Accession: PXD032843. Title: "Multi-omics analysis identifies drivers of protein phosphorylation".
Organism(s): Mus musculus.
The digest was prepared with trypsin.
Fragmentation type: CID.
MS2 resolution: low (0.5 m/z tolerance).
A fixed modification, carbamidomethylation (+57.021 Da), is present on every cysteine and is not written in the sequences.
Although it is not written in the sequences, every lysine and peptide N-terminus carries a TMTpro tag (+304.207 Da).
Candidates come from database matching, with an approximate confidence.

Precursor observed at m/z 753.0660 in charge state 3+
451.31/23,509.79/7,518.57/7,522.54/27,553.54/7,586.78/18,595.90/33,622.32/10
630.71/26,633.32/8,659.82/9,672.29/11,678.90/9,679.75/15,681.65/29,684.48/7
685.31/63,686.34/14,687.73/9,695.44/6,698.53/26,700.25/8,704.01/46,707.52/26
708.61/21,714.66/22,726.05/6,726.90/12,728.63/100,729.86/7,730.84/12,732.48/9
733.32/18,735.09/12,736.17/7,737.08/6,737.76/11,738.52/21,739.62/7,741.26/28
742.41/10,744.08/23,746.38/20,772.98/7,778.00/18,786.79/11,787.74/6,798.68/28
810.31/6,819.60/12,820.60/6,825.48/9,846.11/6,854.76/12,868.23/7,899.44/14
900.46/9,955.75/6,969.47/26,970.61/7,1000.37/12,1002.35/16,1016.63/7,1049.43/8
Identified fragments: 451.31 -> y1, 595.90 -> y8^2+, 633.32 -> b4, 679.75 -> b11^2+ or y9^2+, 685.31 -> y3, 686.34 -> y3 isotope, 746.38 -> b5, 786.79 -> b13^2+, 819.60 -> b14-H3PO4^2+, 825.48 -> b6-H2O, 899.44 -> y5, 969.47 -> b8-H3PO4, 970.61 -> b8-H3PO4 isotope
Proposed sequence: PGSSIPGS(ph)PGHTIYAK
Match confidence: uncertain
Alternatives: PGSS(ph)IPGSPGHTIYAK (outside chance); PGS(ph)SIPGSPGHTIYAK (outside chance)
The doubt is over which residue is modified.
Source protein: Actin-binding LIM protein 1 (Ablim1, Q8K4G5) | Residues: 404-419 | Species: Mus musculus